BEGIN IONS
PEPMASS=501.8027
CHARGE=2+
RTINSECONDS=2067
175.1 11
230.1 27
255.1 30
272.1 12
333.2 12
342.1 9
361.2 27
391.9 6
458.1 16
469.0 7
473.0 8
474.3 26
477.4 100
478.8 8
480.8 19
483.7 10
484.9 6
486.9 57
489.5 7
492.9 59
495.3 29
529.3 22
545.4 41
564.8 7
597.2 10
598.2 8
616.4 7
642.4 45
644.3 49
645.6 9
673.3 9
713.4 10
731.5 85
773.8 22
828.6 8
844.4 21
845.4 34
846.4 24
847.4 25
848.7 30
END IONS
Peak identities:
- 175.1: y1 +R
- 272.1: y2 +P
- 458.1: y4 +VS
- 529.3: y5 +A
- 642.4: y6 +L
- 361.2: b1 +[+229.1629]-M
- 474.3: b2 +L
- 545.4: b3 +A
- 644.3: b4 +V
- 731.5: b5 +S
- 828.6: b6 +P
- 342.1: y3-NH3
- 713.4: b5-H2O
- 333.2: a1
- 616.4: a4
- 492.9: p-H2O++
Best hit: [+229.1629]-MLAVSPR, probability 0.99
Theoretical neutral mass: 1001.5895 Da
Bond coverage: 6 of 6
Neutral mass: 1001.591 Da
Cleavage: one end was not made by the enzyme
Residues whose order the peaks leave open: none

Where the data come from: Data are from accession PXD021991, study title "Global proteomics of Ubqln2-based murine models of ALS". Species in the dataset: Homo sapiens and Mus musculus. Sample conditions: material: hippocampus; tmt channels: Ubqln2 knockout and wild type littermates mixed; method: TMT10-plex SPS-MS3, Orbitrap Fusion; fraction: 2. Digestion of the proteins employed trypsin. Fragmentation used: CID. The fragment scans are low resolution (about ±0.5 m/z).